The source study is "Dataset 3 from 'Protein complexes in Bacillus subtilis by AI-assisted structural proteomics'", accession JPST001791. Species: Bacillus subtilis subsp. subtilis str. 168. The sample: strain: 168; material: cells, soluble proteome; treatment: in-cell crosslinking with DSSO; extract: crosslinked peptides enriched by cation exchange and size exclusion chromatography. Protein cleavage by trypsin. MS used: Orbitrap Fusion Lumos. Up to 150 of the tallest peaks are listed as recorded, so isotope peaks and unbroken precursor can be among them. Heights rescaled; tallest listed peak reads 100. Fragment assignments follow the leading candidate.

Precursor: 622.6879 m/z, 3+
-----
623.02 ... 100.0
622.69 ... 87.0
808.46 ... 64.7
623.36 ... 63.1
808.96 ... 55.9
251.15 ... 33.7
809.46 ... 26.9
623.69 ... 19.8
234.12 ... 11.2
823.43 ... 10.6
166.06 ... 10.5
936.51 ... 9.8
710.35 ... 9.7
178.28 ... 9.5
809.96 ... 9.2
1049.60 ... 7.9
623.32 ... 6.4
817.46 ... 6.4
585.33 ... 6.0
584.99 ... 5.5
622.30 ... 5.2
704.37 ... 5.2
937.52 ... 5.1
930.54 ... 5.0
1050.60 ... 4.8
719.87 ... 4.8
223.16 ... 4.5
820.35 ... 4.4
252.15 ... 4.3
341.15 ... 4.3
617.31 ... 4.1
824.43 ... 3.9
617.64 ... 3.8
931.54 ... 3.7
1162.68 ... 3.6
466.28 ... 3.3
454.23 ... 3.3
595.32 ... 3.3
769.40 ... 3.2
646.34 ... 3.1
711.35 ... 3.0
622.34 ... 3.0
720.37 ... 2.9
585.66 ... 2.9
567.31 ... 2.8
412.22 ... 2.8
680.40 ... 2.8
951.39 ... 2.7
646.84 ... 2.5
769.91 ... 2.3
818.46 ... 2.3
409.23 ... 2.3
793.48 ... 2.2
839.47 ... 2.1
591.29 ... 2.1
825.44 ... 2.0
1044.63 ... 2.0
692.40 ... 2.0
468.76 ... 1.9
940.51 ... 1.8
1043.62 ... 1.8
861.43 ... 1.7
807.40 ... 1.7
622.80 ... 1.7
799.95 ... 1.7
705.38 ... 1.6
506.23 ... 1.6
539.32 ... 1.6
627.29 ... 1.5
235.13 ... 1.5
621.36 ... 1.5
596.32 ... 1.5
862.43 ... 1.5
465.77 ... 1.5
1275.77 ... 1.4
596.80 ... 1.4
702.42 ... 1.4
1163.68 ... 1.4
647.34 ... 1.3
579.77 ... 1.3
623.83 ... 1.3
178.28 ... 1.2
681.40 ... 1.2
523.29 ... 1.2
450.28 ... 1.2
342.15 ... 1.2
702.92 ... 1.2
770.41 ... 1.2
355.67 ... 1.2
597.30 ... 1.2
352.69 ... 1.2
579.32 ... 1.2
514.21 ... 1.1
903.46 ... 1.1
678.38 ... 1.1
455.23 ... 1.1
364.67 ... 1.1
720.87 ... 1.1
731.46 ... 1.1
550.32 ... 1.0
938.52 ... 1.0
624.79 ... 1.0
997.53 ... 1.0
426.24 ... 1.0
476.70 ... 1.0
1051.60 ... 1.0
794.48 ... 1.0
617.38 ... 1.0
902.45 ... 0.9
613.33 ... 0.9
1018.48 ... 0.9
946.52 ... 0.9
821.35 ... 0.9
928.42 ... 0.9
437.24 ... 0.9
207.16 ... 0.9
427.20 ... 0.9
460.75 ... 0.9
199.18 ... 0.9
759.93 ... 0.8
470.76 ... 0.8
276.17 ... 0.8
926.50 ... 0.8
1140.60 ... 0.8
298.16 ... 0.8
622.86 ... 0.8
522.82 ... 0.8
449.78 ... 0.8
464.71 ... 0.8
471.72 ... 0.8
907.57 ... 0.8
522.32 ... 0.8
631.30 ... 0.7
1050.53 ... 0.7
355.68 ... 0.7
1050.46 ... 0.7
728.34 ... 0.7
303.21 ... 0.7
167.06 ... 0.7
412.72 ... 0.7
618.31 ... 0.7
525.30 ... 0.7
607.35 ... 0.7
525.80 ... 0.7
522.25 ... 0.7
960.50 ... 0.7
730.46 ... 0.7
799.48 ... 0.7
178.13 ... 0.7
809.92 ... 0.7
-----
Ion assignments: y2 (303.21) | y3 (466.28) | y4 (595.32) | y4^2 (298.16) | y5 (710.35) | y5^2 (355.68) | y6 (823.43) | y6^2 (412.22) | y7 (936.51) | y7^2 (468.76) | y8 (1049.60) | y8^2 (525.30) | y9 (1162.68) | y10 (1275.77) | y11^2 (702.42) | y12^2 (759.93) | y13^2 (808.46) | y14^3 (584.99) | b2 (251.15) | b5 (591.29) | b6 (704.37) | b6^2 (352.69) | b7 (817.46) | b7^2 (409.23) | b8 (930.54) | b8^2 (465.77) | b9 (1043.62) | b9^2 (522.32) | y13-NH3^2 (799.95) | a2 (223.16) | precursor^3 (622.69) | int PDQ (341.15) | int PDQL (454.23) | int PDQLL (567.31) | int PDQLLL (680.40) | b2+i (252.15) | int PDQ+i (342.15) | y6^2+i (412.72) | int PDQL+i (455.23) | b9^2+i (522.82) | y8^2+i (525.80) | y14^3+i (585.33) | y14^3+2i (585.66) | y4+i (596.32) | precursor^3+i (623.02) | precursor^3+2i (623.36) | precursor^3+3i (623.69) | int PDQLLL+i (681.40) | y11^2+i (702.92) | b6+i (705.38) | y5+i (711.35) | y13^2+i (808.96) | y13^2+2i (809.46) | y13^2+3i (809.96) | b7+i (818.46) | y6+i (824.43) | y6+2i (825.44) | b8+i (931.54) | y7+i (937.52) | y7+2i (938.52) | b9+i (1044.63) | y8+i (1050.60) | y8+2i (1051.60) | y9+i (1163.68)
Rank 1: IHPDQLLLLIDEYRK (prob. 99%)
Molecular formula: C86H140N22O24
Monoisotopic mass: 1865.0411 Da
Error: +0.4 ppm
Intensity explained: 80%
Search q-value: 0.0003
Protein's organism: Bacillus subtilis
Precursor neutral mass: 1865.042 Da
Residues whose order the peaks leave open: R14-K15